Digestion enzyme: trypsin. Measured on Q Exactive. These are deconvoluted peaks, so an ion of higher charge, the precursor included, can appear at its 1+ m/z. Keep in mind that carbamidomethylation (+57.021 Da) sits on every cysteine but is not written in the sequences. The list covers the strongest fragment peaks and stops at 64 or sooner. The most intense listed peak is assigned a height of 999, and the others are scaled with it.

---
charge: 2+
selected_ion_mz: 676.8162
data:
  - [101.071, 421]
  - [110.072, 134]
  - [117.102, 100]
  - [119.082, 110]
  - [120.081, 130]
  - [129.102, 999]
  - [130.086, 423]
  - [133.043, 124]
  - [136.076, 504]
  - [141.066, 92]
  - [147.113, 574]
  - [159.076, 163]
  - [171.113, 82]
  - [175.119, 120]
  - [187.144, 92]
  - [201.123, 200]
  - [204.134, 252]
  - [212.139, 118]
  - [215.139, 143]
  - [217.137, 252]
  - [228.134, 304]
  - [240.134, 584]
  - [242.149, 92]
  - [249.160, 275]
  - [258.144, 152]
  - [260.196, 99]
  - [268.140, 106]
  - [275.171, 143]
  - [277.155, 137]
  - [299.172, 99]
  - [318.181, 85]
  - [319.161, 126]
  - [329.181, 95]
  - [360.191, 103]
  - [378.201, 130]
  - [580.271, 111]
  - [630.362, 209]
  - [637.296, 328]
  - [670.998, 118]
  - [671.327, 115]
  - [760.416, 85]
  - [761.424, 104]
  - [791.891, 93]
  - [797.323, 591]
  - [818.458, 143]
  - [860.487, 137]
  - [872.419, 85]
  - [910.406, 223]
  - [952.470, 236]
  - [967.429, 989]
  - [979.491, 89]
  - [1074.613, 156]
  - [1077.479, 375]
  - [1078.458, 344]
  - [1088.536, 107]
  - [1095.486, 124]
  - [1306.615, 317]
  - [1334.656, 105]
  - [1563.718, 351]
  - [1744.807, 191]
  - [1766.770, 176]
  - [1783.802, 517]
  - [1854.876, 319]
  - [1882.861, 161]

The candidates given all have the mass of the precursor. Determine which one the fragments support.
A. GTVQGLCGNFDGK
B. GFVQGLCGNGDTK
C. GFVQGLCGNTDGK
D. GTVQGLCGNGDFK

Option A: GTVQGLCGNFDGK. Series b and y, matched ions: 11 for A, 1 for B, 3 for C and 9 for D.

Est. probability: 99%
Peaks accounted for:
y1: 147.113
y2: 204.134
y3: 319.161
y5: 580.271
y6: 637.296
y7: 797.323
y8: 910.406
y9: 967.429
y10: 1095.486
b2: 159.076
b3: 258.144
y1-H2O: 129.102
y1-NH3: 130.086
y10-H2O: 1077.479
y10-NH3: 1078.458
b2-H2O: 141.066
b3-H2O: 240.134
int QGL: 299.172
int TVQ: 329.181
immonium Q: 101.071
immonium F: 120.081
immonium C(cam): 133.043